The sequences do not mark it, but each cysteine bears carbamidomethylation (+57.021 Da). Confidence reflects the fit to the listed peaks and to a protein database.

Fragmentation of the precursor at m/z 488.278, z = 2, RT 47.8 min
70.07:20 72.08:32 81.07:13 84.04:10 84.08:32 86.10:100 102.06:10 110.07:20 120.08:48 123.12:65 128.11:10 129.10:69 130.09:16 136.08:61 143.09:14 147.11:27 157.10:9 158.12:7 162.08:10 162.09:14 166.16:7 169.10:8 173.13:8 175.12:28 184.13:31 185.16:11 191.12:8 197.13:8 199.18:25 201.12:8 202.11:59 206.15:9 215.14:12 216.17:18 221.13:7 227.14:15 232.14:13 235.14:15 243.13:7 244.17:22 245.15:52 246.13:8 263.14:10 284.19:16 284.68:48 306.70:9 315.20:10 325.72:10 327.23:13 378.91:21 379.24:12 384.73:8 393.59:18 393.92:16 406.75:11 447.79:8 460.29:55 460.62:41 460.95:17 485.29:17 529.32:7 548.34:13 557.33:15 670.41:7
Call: GVYVIEAPK
Match confidence: almost certain, 99%
Elemental formula: C46H74N10O13
Calculated monoisotopic mass: 974.5437 Da
Share of listed intensity explained: 33%
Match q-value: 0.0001
Taxon: Mus musculus
Observed mass: 974.541 Da
Residues whose order the peaks leave open: G1-V2, Y3-V4, I5-E6
Peak annotations:
70.07 20 Imm-P
72.08 32 Imm-V
81.07 13 unknown
84.04 10 Imm-E-H2O
84.08 32 Imm-K-NH3
86.10 100 Imm-L/I
102.06 10 Imm-E
110.07 20 unknown
120.08 48 unknown
123.12 65 unknown
128.11 10 unknown
129.10 69 a2
130.09 16 y1-NH3
136.08 61 Imm-Y
143.09 14 unknown
147.11 27 y1
157.10 9 b2
158.12 7 unknown
162.08 10 unknown
162.09 14 unknown
166.16 7 unknown
169.10 8 unknown
173.13 8 unknown
175.12 28 unknown
184.13 31 unknown
185.16 11 unknown
191.12 8 unknown
197.13 8 unknown
199.18 25 unknown
201.12 8 unknown
202.11 59 unknown
206.15 9 unknown
215.14 12 unknown
216.17 18 unknown
221.13 7 unknown
227.14 15 y2-NH3
232.14 13 unknown
235.14 15 unknown
243.13 7 unknown
244.17 22 y2
245.15 52 unknown
246.13 8 unknown
263.14 10 unknown
284.19 16 unknown
284.68 48 unknown
306.70 9 unknown
315.20 10 y3
325.72 10 unknown
327.23 13 unknown
378.91 21 unknown
379.24 12 unknown
384.73 8 unknown
393.59 18 unknown
393.92 16 unknown
406.75 11 unknown
447.79 8 unknown
460.29 55 unknown
460.62 41 unknown
460.95 17 unknown
485.29 17 unknown
529.32 7 unknown
548.34 13 unknown
557.33 15 y5
670.41 7 unknown

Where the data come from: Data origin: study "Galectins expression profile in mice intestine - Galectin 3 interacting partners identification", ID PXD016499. The sample derives from Mus musculus. Proteins were proteolysed with trypsin. Frag. method: HCD.